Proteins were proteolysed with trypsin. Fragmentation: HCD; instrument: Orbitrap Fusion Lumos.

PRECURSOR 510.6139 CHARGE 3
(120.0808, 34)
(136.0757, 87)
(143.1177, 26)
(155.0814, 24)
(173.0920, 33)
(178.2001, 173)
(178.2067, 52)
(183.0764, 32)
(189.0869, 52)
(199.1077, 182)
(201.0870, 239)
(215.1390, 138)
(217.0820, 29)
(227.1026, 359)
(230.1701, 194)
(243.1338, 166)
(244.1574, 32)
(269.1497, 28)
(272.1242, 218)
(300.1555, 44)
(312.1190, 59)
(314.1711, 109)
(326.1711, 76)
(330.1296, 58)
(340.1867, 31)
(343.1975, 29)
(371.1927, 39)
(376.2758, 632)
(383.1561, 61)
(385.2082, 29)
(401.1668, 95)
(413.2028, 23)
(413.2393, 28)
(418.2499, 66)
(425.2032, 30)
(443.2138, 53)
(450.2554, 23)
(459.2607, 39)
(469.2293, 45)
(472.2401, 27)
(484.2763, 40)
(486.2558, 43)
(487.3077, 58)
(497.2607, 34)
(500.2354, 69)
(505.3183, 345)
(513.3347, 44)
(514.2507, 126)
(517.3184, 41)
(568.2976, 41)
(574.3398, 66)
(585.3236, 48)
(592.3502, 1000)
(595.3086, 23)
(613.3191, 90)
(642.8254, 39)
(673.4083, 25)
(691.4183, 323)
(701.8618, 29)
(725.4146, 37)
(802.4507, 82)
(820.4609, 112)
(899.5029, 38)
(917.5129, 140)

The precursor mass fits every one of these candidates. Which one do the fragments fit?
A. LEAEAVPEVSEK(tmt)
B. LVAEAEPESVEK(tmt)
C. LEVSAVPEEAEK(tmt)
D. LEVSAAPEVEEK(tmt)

A. The counts of b and y ions that match are 12 for A, 9 for B, 3 for C and 3 for D.

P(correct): 99%
Fragment annotation:
173.0920 int(EA-CO)
183.0764 int(EA-H2O)
189.0869 int(SE-CO)
199.1077 int(PE-CO)
201.0870 int(EA)
215.1390 a2
217.0820 int(SE)
227.1026 int(PE)
230.1701 whole tag
243.1338 b2
244.1574 y2-H2O++
272.1242 int(AEA)
300.1555 int(EAV)
312.1190 int(EAE-H2O)
314.1711 b3
326.1711 int(VPE)
330.1296 int(EAE)
371.1927 int(AEAV)
376.2758 y1
401.1668 int(EAEA)
413.2028 int(PEVS)
425.2032 b4-H2O
443.2138 b4
450.2554 y6-H2O++
459.2607 y6++
486.2558 a5
487.3077 y2-H2O
505.3183 y2
514.2507 b5
574.3398 y3-H2O
585.3236 a6
592.3502 y3
595.3086 b6-H2O
613.3191 b6
673.4083 y4-H2O
691.4183 y4
802.4507 y5-H2O
820.4609 y5
899.5029 y6-H2O
917.5129 y6